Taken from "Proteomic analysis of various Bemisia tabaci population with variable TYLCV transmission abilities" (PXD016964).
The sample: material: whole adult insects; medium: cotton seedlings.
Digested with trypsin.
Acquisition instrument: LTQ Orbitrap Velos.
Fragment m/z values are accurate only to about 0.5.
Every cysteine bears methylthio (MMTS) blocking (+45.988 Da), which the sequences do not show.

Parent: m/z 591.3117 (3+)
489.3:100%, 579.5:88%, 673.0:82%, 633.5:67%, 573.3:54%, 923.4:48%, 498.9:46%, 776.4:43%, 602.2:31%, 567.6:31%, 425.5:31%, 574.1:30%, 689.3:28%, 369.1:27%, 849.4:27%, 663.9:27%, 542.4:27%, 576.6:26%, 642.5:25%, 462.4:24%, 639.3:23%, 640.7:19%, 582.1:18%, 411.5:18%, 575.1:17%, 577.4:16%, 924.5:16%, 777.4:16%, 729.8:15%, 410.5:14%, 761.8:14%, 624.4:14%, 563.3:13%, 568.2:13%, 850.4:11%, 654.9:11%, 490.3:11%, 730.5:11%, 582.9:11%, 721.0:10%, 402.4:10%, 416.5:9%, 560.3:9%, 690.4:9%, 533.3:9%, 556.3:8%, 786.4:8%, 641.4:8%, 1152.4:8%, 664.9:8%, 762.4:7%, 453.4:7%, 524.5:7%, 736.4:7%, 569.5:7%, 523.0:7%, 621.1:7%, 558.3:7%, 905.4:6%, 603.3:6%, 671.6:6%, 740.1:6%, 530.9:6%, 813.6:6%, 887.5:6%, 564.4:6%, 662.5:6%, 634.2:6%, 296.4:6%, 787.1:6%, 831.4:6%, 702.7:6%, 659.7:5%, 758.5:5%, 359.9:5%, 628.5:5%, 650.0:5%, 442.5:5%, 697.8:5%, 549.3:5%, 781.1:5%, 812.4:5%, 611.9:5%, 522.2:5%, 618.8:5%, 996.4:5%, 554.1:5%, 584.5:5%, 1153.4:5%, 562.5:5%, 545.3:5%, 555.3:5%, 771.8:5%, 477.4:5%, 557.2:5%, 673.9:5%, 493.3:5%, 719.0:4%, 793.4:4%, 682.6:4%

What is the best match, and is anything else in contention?
EAINPNPLFSSLPSASK
Est. probability: 0.99

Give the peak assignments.
| m/z | ion |
|---|---|
| 489.3 | y5+ |
| 602.2 | y6+ |
| 689.3 | y7+ |
| 776.4 | y8+ |
| 923.4 | y9+ |
| 462.4 | y9++ |
| 567.6 | y11++ |
| 624.4 | y12++ |
| 673.0 | y13++ |
| 729.8 | y14++ |
| 786.4 | y15++ |
| 639.3 | b6+ |
| 736.4 | b7+ |
| 849.4 | b8+ |
| 425.5 | b8++ |
| 996.4 | b9+ |
| 498.9 | b9++ |
| 542.4 | b10++ |
| 642.5 | b12++ |
| 663.9 | y13-H2O++ |
| 721.0 | y14-H2O++ |
| 831.4 | b8-H2O+ |
| 533.3 | b10-H2O++ |
| 633.5 | b12-H2O++ |
| 490.3 | y5+ iso1 |
| 603.3 | y6+ iso1 |
| 690.4 | y7+ iso1 |
| 777.4 | y8+ iso1 |
| 850.4 | b8+ iso1 |
| 924.5 | y9+ iso1 |

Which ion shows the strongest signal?
m/z: 489.3 | Ion: y5+ | Description: the last 5 residues (PSASK), charge 1+

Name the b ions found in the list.
b6, b7, b8, b9, b10 and b12.

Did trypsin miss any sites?
The peptide contains none.